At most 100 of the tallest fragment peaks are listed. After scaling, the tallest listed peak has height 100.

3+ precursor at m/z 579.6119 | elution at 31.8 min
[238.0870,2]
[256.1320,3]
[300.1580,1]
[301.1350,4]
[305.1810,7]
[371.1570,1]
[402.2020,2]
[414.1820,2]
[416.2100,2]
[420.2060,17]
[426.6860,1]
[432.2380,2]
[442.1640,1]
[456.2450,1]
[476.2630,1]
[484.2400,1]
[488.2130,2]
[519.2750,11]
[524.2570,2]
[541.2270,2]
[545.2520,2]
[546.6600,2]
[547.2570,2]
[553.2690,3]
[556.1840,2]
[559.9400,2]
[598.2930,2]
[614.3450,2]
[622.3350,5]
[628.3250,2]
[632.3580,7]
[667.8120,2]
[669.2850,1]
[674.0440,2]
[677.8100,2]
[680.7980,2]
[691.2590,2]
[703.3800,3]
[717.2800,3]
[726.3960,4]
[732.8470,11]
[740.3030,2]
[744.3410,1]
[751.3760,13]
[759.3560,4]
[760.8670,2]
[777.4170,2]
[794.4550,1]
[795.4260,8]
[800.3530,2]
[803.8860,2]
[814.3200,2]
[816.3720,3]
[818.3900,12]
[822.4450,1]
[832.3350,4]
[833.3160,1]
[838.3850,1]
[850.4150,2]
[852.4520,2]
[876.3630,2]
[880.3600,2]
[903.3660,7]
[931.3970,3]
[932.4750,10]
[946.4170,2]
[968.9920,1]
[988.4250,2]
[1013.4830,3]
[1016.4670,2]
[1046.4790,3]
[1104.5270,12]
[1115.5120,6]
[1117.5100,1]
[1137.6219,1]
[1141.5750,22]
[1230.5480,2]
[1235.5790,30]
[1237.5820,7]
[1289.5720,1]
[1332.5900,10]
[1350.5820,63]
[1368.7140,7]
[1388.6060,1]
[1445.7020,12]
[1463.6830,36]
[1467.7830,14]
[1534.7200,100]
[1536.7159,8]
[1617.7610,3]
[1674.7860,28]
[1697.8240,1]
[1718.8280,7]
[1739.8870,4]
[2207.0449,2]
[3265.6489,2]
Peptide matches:
1. TTAIDMGDHYLVN(+0.98)GTK	very strong
Modified residues: deamidation on N13
Chemical formula: C74H117N19O27S
Calculated monoisotopic mass: 1735.8087 Da
Backbone bonds with an ion: 13 of 15
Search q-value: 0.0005
Neutral mass: 1735.814 Da
Residues whose order the peaks leave open: G14-K16
Peaks accounted for: y3 = 305.1810 | y4 = 420.2060 | y5 = 519.2750 | y6 = 632.3580 | y7 = 795.4260 | y8 = 932.4750 | y9^2 = 524.2570 | y10 = 1104.5270 | y11 = 1235.5790 | y12 = 1350.5820 | y13 = 1463.6830 | y14 = 1534.7200 | y15^2 = 818.3900 | y4-H2O = 402.2020 | y6-H2O = 614.3450 | y7-H2O = 777.4170 | y12-H2O = 1332.5900 | y14-NH3^2 = 759.3560 | y15-H2O = 1617.7610 | b3-H2O = 256.1320 | b5-H2O = 484.2400

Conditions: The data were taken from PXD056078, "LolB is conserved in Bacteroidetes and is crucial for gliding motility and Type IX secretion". The sample was obtained from Flavobacterium johnsoniae. Protein cleavage by trypsin. The spectra were recorded on timsTOF Pro.